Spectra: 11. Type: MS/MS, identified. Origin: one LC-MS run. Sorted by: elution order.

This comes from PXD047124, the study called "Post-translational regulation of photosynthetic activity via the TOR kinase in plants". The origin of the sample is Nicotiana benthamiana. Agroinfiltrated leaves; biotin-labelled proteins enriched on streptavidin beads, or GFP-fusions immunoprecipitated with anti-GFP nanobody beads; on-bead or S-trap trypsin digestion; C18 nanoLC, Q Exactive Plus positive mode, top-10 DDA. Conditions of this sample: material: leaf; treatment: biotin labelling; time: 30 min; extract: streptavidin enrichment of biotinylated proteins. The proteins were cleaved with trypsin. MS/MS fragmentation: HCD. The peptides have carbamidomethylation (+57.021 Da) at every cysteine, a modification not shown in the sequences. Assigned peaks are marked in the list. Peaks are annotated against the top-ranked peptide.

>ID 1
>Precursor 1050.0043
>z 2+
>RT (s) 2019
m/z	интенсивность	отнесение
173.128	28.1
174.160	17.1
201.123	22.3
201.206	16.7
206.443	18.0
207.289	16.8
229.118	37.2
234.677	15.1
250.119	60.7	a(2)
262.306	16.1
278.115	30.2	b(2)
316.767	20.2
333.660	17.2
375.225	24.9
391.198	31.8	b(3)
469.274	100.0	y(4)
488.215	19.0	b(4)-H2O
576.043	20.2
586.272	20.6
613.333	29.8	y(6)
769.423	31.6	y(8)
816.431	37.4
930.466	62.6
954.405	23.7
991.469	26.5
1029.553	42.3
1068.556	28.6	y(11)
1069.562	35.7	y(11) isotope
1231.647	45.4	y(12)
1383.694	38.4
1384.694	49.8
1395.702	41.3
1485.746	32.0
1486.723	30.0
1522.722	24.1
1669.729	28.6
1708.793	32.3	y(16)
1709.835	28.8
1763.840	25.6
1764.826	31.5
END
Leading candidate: NYLDAQYYGEIGVGSPPQK (prob. 0.90)

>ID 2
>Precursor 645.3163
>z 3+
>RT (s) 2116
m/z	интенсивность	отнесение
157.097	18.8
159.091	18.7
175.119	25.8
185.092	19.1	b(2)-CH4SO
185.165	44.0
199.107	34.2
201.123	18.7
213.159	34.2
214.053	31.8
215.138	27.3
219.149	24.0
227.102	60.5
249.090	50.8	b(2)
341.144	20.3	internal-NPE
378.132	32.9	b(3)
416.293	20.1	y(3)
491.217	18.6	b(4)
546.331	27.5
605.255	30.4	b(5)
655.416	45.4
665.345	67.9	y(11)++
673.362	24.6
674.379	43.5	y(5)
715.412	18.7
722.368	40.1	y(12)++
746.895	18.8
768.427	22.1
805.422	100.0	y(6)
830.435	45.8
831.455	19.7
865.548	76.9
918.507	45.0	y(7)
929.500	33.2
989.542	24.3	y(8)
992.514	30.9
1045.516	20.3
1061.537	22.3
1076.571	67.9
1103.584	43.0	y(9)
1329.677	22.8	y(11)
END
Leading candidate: TM(+15.99)EINPENAIMEELRK (prob. 0.99)

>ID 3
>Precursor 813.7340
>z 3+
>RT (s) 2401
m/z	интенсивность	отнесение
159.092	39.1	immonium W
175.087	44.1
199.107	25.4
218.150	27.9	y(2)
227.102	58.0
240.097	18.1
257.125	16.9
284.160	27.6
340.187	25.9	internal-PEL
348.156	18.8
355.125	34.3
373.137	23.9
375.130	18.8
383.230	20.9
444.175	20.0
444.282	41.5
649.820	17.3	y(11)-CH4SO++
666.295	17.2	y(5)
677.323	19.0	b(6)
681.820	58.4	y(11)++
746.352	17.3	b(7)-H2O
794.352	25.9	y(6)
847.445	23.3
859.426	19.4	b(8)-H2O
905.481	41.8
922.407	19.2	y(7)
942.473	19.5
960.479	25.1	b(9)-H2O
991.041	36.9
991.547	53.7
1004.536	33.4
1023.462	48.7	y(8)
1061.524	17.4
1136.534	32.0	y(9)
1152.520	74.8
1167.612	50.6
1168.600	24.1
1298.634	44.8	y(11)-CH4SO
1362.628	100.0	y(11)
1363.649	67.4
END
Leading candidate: GSQQYISLTVPELTQQM(+15.99)WDAK (prob. 0.90)

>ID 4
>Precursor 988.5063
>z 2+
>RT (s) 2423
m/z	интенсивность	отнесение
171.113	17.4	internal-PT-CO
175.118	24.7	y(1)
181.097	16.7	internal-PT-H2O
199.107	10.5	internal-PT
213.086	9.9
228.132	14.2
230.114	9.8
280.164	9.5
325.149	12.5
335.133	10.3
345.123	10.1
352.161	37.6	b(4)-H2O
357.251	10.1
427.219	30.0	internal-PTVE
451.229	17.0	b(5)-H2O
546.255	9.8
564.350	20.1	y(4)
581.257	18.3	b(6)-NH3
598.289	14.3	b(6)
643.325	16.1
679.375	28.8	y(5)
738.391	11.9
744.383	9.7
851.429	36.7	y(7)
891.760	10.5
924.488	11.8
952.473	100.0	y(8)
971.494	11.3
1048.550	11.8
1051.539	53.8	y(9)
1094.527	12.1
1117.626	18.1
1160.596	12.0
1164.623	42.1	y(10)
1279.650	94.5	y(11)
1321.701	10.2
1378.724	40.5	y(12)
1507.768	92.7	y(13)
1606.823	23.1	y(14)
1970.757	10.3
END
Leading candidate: GNPTVEVDLVTGDDLLYR (prob. 0.99)

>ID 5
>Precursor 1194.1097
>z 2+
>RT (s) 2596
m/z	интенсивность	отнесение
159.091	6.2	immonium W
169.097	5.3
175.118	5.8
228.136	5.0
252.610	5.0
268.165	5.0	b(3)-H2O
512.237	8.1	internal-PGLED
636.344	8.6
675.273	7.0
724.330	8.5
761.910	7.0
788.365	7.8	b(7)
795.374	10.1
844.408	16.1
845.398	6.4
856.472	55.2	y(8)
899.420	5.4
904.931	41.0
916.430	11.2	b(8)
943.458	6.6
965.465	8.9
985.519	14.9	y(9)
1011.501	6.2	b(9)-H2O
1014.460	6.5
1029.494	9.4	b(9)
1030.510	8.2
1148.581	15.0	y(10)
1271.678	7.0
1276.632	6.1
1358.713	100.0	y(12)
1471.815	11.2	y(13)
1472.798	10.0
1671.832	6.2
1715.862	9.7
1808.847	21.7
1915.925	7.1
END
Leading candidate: ITAWNSDQLPIYEPGLEDVVK (prob. 0.90)

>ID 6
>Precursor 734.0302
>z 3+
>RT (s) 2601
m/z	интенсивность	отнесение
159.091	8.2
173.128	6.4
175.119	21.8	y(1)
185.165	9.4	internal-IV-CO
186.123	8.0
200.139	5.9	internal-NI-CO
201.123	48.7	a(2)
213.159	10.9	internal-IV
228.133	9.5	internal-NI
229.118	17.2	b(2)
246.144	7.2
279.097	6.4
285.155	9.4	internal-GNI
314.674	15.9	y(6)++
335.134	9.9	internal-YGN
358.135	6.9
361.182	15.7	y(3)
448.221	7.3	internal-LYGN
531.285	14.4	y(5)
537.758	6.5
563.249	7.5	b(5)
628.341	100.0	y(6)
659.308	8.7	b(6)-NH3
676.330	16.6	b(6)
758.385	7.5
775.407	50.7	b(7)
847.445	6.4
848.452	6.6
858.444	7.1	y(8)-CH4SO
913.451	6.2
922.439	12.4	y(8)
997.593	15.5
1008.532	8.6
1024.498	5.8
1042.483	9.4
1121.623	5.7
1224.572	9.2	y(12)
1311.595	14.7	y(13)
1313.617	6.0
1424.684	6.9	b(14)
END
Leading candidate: DLYGNIVLSGGSTM(+15.99)FPGIADR picked at isotope +1 (prob. 0.85) or DLYGNIVLSGGSTMYPGIADR picked at isotope +1 (prob. 0.05)
Another sequence also explains some of the peaks.

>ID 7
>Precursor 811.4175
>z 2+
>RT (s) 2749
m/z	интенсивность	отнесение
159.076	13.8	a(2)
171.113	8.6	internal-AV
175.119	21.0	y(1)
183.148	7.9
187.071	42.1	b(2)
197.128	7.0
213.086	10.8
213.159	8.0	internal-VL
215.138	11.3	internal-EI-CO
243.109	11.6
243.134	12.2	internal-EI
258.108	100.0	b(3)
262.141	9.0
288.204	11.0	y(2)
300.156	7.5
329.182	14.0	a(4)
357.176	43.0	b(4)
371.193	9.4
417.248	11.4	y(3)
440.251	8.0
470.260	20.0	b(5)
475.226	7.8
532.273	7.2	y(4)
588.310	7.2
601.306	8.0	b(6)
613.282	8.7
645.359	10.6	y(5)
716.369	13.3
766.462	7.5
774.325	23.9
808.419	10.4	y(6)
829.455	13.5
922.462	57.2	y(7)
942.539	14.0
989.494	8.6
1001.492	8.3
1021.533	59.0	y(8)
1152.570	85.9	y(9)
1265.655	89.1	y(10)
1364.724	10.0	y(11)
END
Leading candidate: DAAVLMVNYIDEIR (prob. 0.99)

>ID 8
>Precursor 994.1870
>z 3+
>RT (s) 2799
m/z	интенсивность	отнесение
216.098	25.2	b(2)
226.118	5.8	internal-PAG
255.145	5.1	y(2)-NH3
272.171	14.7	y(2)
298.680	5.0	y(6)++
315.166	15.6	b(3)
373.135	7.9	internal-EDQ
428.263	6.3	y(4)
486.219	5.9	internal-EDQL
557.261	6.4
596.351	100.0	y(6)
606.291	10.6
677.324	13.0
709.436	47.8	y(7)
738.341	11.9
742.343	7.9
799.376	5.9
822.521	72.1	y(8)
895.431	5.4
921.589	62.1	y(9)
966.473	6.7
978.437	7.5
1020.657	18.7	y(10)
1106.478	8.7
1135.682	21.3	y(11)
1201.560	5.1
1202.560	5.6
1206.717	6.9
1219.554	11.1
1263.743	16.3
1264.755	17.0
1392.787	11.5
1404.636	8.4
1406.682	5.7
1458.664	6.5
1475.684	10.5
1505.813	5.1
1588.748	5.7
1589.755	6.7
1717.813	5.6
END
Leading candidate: SQVAGFAGEDQLGQALEGSDVVIIPAGVPR (prob. 0.90)

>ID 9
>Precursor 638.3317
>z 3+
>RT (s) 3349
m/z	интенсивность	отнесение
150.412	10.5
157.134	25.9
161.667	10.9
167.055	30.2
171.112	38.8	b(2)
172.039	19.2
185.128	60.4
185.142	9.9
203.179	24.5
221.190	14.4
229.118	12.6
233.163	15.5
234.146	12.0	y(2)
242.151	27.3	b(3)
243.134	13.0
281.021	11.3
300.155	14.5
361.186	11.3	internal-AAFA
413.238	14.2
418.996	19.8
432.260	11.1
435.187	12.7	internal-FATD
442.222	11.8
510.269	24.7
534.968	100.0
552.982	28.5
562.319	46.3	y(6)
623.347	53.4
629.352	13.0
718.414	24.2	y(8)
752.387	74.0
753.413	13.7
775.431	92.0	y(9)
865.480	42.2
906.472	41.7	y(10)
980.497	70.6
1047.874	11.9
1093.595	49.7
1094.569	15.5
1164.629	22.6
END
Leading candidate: GLAAFATDFLMGGVSAAVSK (prob. 0.90)

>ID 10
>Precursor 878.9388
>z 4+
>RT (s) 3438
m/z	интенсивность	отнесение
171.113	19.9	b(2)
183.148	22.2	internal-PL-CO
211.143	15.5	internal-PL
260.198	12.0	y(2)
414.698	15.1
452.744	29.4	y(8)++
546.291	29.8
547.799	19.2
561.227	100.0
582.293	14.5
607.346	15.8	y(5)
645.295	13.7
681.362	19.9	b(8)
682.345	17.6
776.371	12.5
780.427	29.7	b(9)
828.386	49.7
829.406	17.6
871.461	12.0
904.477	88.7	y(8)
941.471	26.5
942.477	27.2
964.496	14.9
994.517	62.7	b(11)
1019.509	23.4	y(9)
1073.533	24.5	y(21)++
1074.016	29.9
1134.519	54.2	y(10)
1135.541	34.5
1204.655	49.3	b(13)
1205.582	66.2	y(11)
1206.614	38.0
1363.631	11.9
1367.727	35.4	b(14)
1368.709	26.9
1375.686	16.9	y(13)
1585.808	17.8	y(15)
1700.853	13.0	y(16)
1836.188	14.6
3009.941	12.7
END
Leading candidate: VAGGPLGEVVDPLYPGGSFDPLGLADDPEAFAELK (prob. 0.90)

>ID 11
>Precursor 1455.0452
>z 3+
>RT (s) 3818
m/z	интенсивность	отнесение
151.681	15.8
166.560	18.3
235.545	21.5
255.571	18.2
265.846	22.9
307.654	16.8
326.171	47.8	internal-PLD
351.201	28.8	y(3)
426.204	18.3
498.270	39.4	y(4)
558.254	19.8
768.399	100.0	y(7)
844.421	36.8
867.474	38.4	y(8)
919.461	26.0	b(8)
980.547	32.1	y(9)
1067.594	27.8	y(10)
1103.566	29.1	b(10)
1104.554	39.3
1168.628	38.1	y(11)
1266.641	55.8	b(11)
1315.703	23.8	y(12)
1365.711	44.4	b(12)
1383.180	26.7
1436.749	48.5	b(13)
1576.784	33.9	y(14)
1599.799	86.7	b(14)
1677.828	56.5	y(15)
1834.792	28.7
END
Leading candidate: VVGEKDQYIAYVAYPLDLFEEGSVTNM(+15.99)FTSIVGNVFGFK (prob. 0.90)